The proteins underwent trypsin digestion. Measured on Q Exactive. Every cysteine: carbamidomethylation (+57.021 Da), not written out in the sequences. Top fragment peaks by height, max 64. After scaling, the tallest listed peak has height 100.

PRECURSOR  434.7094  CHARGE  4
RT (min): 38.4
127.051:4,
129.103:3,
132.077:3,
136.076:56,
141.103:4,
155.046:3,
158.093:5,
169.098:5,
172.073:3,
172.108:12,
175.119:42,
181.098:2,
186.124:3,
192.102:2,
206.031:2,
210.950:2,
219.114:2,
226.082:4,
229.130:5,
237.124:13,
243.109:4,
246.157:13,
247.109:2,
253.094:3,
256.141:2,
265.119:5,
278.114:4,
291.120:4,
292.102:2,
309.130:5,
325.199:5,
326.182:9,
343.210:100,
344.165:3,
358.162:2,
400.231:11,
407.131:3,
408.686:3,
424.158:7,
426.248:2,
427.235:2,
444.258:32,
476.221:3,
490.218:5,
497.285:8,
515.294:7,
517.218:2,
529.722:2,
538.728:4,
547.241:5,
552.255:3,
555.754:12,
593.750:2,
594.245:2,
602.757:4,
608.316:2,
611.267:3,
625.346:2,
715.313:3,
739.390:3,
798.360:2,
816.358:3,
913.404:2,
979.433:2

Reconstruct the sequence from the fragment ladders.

The precursor ion at m/z 434.7094 carries charge 4+, so its neutral mass is 1734.808 Da.

Reading from the C-terminal end, the y series starts at water plus a proton (19.018):
y1 175.119: +156.101 = R
y2 246.157: +71.038 = A
y3 343.210: +97.053 = P
y4 444.258: +101.048 = T
y5 515.294: +71.036 = A
Gap between the last y ion and the whole peptide (MH+): 1220.52 = a gap, not read here

b series (read from the N-terminus; start 1.007, a proton):
b2 172.073: +171.066 = tentatively G + N, order unknown
b3 309.130: +137.057 = H
b4 424.158: +115.028 = D
b5 552.255: +128.097 = K
b6 715.313: +163.058 = Y
b7 816.358: +101.045 = T
b8 979.433: +163.075 = Y

b 979.433 plus y 515.294 differs from the neutral mass plus two protons by 242.10 = tentatively N + Q, order unknown

Result: <171.066>HDKYTY<242.10>ATPAR, incomplete where a mass is shown.

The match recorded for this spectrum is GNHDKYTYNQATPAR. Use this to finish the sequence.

171.066: GN, 171.064 by calculation
242.10: NQ, 242.102 by calculation
The peptide's calculated mass is 1734.807 Da.

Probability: 0.99
Matched peaks: 136.076: imm(Y), 141.103: int. PA-CO, 155.046: b2-NH3+, 158.093: y1-NH3+, 169.098: int. PA, 172.073: b2+, 172.108: y3++, 175.119: y1+, 229.130: y2-NH3+, 237.124: int. YT-CO, 243.109: int. NQ, 246.157: y2+, 247.109: int. YT-H2O, 253.094: int. HD, 265.119: int. YT, 278.114: int. YN, 291.120: b3-H2O+, 292.102: b3-NH3+, 309.130: b3+, 325.199: y3-H2O+, 326.182: y3-NH3+, 343.210: y3+, 358.162: b6++, 407.131: b4-NH3+, 408.686: b7++, 424.158: b4+, 426.248: y4-H2O+, 427.235: y4-NH3+, 444.258: y4+, 490.218: b8++, 497.285: y5-H2O+, 515.294: y5+, 538.728: b9-NH3++, 547.241: b9++, 552.255: b5+, 602.757: b10-NH3++, 611.267: b10++, 625.346: y6-H2O+, 715.313: b6+, 739.390: y7-H2O+, 798.360: b7-H2O+, 816.358: b7+, 979.433: b8+